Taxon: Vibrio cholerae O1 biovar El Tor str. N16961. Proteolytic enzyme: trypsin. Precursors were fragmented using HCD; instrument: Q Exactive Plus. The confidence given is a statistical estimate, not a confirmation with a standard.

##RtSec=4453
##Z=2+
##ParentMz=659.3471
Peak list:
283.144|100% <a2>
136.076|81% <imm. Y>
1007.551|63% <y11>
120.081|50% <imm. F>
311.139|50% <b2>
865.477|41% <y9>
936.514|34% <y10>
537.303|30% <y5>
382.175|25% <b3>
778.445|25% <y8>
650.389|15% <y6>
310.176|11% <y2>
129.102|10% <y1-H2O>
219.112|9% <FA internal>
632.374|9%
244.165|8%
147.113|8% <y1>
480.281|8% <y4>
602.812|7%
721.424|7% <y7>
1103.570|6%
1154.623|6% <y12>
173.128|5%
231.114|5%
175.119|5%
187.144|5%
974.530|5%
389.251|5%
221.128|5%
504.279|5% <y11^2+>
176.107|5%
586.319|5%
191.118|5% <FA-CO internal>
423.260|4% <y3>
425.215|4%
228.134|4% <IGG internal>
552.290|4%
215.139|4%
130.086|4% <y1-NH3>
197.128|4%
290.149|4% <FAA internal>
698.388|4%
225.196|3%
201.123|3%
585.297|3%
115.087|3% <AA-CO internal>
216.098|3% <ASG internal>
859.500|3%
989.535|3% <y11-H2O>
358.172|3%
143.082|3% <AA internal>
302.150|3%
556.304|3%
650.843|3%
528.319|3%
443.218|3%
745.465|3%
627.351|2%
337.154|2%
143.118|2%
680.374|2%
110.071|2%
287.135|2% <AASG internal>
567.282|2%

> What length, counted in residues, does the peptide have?
Residue count: 13.

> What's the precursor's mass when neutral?
In daltons, 1316.680, from (m/z − 1.00728) × 2.

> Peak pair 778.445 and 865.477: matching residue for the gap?
The gap comes to 87.032. The residue that fits is serine (S), residue mass 87.032.

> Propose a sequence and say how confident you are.
- YFAASGAIGGLYK | very high, 99%

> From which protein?
L-serine dehydratase (VC_1300, Q9KSF6), residues 315 to 327.